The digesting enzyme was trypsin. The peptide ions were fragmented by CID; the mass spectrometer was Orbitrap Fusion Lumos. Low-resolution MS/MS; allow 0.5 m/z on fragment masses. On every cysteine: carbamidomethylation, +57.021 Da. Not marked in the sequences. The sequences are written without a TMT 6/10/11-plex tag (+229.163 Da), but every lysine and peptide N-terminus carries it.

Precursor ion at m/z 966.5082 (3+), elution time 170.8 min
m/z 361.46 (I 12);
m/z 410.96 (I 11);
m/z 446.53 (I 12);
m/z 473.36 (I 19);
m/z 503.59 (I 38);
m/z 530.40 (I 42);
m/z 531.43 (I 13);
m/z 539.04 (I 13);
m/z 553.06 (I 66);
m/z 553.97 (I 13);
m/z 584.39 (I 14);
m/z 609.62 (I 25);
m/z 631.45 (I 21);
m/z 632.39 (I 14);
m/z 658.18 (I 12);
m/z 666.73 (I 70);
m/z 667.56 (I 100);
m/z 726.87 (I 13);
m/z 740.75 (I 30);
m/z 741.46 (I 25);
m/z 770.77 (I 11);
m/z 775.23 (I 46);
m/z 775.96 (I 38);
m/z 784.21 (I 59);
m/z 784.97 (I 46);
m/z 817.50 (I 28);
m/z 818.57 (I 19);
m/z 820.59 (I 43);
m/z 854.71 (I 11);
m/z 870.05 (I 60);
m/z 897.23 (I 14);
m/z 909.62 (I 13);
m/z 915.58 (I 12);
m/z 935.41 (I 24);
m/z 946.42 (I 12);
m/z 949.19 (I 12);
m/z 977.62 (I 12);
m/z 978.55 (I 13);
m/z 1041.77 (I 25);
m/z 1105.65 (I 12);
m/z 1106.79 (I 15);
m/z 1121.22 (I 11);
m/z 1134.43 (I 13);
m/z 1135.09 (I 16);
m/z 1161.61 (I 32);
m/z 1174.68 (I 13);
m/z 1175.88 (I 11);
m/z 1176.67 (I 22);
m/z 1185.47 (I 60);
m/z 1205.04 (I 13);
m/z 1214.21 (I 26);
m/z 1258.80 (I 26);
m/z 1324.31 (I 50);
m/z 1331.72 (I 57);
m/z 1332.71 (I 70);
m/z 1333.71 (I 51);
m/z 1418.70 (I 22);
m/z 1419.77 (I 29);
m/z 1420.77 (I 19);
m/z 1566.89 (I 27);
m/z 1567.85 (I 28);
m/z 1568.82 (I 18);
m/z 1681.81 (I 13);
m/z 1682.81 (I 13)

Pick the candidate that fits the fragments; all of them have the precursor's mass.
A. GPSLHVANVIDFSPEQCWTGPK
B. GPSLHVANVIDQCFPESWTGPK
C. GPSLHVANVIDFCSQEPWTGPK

A. Matched fragment ions of the b and y series: 24 for A, 17 for B and 20 for C.

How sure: high
Peak labels:
361.46 b5(2+)
410.96 b6(2+)
446.53 b7(2+)
473.36 y2
503.59 b8(2+)
530.40 y3
531.43 y3 isotope
553.06 b9(2+)
584.39 b4
609.62 b10(2+)
631.45 y4
666.73 b11(2+) or y9(2+)
740.75 b12(2+)
784.21 b13(2+)
817.50 y5
818.57 y5 isotope
820.59 b6
897.23 b15(2+)
977.62 y6 or a8
1105.65 y7
1134.43 b18(2+)
1214.21 y19(2+)
1331.72 y9
1332.71 b11
1333.71 b11 isotope
1418.70 y10
1566.89 b13
1567.85 b13 isotope